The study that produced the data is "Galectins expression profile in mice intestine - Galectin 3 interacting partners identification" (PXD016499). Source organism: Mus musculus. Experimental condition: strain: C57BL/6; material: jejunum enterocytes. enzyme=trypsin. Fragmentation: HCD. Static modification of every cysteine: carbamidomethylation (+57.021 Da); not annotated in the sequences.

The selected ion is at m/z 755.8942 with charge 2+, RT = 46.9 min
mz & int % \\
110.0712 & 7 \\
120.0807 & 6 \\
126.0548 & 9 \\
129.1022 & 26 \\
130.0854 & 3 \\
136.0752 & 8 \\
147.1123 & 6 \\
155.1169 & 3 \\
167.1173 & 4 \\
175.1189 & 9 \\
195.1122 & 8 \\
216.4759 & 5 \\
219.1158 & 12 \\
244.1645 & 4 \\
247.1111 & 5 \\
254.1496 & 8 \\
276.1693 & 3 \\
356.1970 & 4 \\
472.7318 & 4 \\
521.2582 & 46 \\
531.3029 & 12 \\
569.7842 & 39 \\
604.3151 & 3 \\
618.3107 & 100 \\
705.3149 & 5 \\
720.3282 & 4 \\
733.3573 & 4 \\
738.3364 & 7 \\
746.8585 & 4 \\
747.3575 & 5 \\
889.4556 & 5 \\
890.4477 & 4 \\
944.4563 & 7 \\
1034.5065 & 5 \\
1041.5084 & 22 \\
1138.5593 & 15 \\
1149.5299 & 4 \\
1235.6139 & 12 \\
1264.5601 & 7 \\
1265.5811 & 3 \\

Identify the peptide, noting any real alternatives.
FKPPPPNSDIGWR
P(correct): 0.99

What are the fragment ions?
y(11)^2+ = 618.3107, y(9)^2+ = 521.2582, y(10)^2+ = 569.7842, y(9) = 1041.5084, y(10) = 1138.5593, y(11) = 1235.6139, y(4) = 531.3029, y(1) = 175.1189, int. PP = 195.1122, y(8) = 944.4563, immonium F = 120.0807, y(6) = 733.3573, b(3)-17 = 356.1970, y(8)^2+ = 472.7318, int. PP-28 = 167.1173, b(2) = 276.1693

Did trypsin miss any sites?
Zero missed sites.

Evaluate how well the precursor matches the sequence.
The theoretical m/z is 755.8937, which gives an error of +0.7 ppm.